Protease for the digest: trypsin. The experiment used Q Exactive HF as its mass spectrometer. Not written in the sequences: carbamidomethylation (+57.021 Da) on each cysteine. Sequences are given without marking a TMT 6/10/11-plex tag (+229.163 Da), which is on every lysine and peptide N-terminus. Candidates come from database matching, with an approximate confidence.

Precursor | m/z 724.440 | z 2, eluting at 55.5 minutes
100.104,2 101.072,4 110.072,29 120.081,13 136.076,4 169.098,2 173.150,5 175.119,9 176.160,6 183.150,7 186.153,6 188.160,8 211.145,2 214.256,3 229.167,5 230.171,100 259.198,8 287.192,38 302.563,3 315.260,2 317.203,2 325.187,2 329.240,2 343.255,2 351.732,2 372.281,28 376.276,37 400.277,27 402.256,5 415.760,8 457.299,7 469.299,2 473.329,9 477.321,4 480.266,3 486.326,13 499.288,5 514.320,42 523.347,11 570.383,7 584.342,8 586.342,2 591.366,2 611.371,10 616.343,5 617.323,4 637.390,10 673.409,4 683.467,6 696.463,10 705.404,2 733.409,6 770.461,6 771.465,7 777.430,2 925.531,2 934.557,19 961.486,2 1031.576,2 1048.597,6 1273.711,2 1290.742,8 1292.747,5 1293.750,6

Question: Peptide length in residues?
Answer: A total of 9 residues.

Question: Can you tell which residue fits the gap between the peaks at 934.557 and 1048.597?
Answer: The match is asparagine (N): gap 114.040, residue mass 114.043.

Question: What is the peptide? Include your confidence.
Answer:
- GINPISNFK (confidence 99%)

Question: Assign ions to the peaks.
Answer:
  376.276 y1
  523.347 y2
  637.390 y3
  934.557 y6
  1048.597 y7
  287.192 b1
  400.277 b2
  514.320 b3
  611.371 b4
  925.531 b7
  1031.576 y7-NH3
  259.198 a1
  372.281 a2
  486.326 a3
  183.150 internal PI-CO
  211.145 internal PI
  325.187 internal INP
  120.081 Imm-F
  230.171 whole tag

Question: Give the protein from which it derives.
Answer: Sarcalumenin (Srl, Q7TQ48), residues 405 to 413.

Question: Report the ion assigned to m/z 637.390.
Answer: It is y3 at m/z 637.390: the last 3 residues (NFK), charge 1+.

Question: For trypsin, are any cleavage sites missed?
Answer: None were missed.

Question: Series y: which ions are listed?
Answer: y1, y2, y3, y6 and y7.